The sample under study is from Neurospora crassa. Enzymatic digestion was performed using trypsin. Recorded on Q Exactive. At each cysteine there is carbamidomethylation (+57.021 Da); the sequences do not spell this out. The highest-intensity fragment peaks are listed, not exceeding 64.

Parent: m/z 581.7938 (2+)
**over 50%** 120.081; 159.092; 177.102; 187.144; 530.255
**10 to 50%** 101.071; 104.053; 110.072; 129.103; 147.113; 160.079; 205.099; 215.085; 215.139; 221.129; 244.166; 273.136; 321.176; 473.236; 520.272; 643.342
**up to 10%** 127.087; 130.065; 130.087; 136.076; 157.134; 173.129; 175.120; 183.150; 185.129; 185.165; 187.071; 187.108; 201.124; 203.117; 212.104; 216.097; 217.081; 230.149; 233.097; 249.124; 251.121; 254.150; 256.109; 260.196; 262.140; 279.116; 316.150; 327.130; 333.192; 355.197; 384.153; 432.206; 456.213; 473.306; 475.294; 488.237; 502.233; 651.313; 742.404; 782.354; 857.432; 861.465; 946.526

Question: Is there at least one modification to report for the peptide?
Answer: Negative.

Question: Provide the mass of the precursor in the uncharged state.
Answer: 1161.573 Da, which is the difference m/z − 1.00728 multiplied by 2.

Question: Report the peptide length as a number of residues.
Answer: Its length is 11 residues.

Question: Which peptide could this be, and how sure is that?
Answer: GFTDVLGPNDK (0.99)

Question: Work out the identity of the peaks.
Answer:
- imm. F, 120.08
- y1-H2O, 129.10
- y1-NH3, 130.09
- y1, 147.11
- a2, 177.10
- b2, 205.10
- y2, 262.14
- int TDV, 316.15
- int PND, 327.13
- int GPND, 384.15
- y4-NH3, 456.21
- y4, 473.24
- b5-H2O, 502.23
- y5, 530.26
- y6, 643.34
- y7, 742.40
- y8, 857.43

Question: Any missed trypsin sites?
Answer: Zero missed sites.

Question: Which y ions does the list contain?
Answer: y1, y2, y4, y5, y6, y7 and y8.

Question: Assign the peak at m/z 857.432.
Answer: At m/z 857.432 the ion is y8, which denotes the last 8 residues (DVLGPNDK), charge 1+.

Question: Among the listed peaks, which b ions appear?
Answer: b2.